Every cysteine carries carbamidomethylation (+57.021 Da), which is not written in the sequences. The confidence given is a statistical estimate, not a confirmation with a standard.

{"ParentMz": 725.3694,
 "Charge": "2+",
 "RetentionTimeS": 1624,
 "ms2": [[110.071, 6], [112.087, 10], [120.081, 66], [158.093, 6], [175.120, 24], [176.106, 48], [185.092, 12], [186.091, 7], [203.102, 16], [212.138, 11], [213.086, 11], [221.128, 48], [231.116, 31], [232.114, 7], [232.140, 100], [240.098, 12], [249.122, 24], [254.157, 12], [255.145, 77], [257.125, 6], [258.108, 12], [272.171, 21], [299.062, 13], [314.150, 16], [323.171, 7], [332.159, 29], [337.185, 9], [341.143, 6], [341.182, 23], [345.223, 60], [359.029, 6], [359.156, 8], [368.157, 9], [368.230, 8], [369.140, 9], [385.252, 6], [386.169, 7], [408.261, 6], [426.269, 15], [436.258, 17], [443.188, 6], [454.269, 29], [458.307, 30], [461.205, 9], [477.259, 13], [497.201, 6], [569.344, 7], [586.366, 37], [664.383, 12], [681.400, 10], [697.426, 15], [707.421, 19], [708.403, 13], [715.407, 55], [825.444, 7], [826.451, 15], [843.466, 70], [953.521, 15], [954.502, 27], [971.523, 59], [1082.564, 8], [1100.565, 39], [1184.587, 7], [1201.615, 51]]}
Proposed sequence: FTTEQQEQIIGR [0.99]
Elemental formula: C62H100N18O22
Calculated mass: 1448.7260 Da
Error: -1.2 ppm
Explained intensity: 64%
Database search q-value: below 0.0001
Annotated peaks:
175.120 y1
232.140 y2
345.223 y3
458.307 y4
586.366 y5
715.407 y6
843.466 y7
971.523 y8
1100.565 y9
1201.615 y10
249.122 b2
158.093 y1-17
569.344 y5-17
953.521 y8-18
954.502 y8-17
477.259 y8-18^2
1082.564 y9-18
1184.587 y10-17
332.159 b3-18
461.205 b4-18
221.128 a2
185.092 internal TT-18
203.102 internal TT
240.098 internal EQ-18
257.125 internal QQ
258.108 internal EQ
341.143 internal TEQ-18
359.156 internal TEQ
368.157 internal EQQ-18
386.169 internal EQQ
112.087 immonium R-17
120.081 immonium F

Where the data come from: Digest: trypsin. Instrument used: Q Exactive. Fragmentation used: HCD.